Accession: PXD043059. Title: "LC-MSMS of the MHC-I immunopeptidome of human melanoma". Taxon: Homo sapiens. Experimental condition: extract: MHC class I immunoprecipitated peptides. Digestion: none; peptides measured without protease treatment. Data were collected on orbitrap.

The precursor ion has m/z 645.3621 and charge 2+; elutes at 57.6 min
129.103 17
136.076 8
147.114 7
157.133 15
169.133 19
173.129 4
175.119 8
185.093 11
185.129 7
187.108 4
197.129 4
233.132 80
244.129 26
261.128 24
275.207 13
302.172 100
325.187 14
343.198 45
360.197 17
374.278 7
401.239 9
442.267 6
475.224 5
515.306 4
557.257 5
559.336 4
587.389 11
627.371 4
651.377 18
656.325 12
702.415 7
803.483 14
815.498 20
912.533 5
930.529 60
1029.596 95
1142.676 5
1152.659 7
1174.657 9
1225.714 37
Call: M(+15.99)IVDLDNVVKK
Confidence: very strong
Elemental formula: C56H100N14O18S; Calculated monoisotopic mass: 1288.7061 Da; Error: +2.8 ppm; Intensity explained: 55%; Cleavages seen: 9 of 10; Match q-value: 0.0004; Protein match: MICOS complex subunit MIC60 (IMMT, Q16891); Organism: Homo sapiens; Measured neutral mass: 1288.710 Da; Residues whose order the peaks leave open: N7-V8
Identified fragments: y1-H2O at 129.103, y1 at 147.114, b2-CH4SO at 197.129, a2 at 233.132, b2 at 261.128, y2 at 275.207, y6-NH3++ at 343.198, b3 at 360.197, y3 at 374.278, b4 at 475.224, y9++ at 515.306, y5 at 587.389, y6 at 702.415, y7 at 815.498, y8 at 930.529, y9 at 1029.596, y10 at 1142.676